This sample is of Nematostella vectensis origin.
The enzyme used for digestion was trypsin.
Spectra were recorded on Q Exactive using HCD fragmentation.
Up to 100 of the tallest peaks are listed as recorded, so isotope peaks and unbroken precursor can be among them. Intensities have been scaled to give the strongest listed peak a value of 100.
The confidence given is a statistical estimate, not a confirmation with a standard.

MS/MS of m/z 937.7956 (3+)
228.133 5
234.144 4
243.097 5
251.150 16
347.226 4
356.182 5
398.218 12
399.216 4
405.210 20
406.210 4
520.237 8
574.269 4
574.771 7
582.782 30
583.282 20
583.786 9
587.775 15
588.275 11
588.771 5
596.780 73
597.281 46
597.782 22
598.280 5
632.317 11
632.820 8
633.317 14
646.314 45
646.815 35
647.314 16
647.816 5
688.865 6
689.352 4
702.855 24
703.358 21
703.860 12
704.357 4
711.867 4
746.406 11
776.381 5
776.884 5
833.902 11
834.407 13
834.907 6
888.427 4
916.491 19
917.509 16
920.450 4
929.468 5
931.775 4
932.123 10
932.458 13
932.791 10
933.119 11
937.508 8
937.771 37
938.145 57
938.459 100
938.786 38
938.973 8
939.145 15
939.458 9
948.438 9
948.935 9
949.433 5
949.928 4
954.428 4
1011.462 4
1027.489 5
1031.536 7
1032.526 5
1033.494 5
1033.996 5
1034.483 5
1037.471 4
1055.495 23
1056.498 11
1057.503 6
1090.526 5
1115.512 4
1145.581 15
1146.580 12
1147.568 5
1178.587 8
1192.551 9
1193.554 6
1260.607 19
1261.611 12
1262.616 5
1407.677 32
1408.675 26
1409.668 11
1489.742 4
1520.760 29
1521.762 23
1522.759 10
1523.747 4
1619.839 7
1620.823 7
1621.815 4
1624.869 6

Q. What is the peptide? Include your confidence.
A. {"(+42.01)-AEIARPNC(+57.02)THVIFDNDGLLLDTER": "99%"}

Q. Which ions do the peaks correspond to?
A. y3 at 405.210; y4 at 520.237; y5 at 633.317; y6 at 746.406; y9 at 1031.536; y10 at 1145.581; y11 at 1260.607; y12 at 1407.677; y13 at 1520.760; y14 at 1619.839; y16²⁺ at 929.468; b2 at 243.097; b3 at 356.182; b9 at 1055.495; b10 at 1192.551; b10²⁺ at 596.780; b11²⁺ at 646.314; b12²⁺ at 702.855; b13²⁺ at 776.381; b14²⁺ at 833.902; b16²⁺ at 948.438; b18²⁺ at 1033.494; b9-H2O at 1037.471; b10-H2O²⁺ at 587.775; p-NH3³⁺ at 932.123; y3 13C at 406.210; b10-H2O²⁺ 13C at 588.275; b10-H2O²⁺ 13C2 at 588.771; b10²⁺ 13C at 597.281; b10²⁺ 13C2 at 597.782; b10²⁺ 13C3 at 598.280; b11²⁺ 13C at 646.815; b11²⁺ 13C2 at 647.314; b11²⁺ 13C3 at 647.816; b12²⁺ 13C at 703.358; b12²⁺ 13C2 at 703.860; b12²⁺ 13C3 at 704.357; b13²⁺ 13C at 776.884; b14²⁺ 13C at 834.407; b14²⁺ 13C2 at 834.907; p-NH3³⁺ 13C at 932.458; p-NH3³⁺ 13C2 at 932.791; p-NH3³⁺ 13C3 at 933.119; b16²⁺ 13C at 948.935; b16²⁺ 13C2 at 949.433; b16²⁺ 13C3 at 949.928; b18²⁺ 13C at 1033.996; b9 13C at 1056.498; b9 13C2 at 1057.503; y10 13C at 1146.580; b10 13C at 1193.554; y11 13C at 1261.611; y11 13C2 at 1262.616; y12 13C at 1408.675; y12 13C2 at 1409.668; y13 13C at 1521.762; y13 13C2 at 1522.759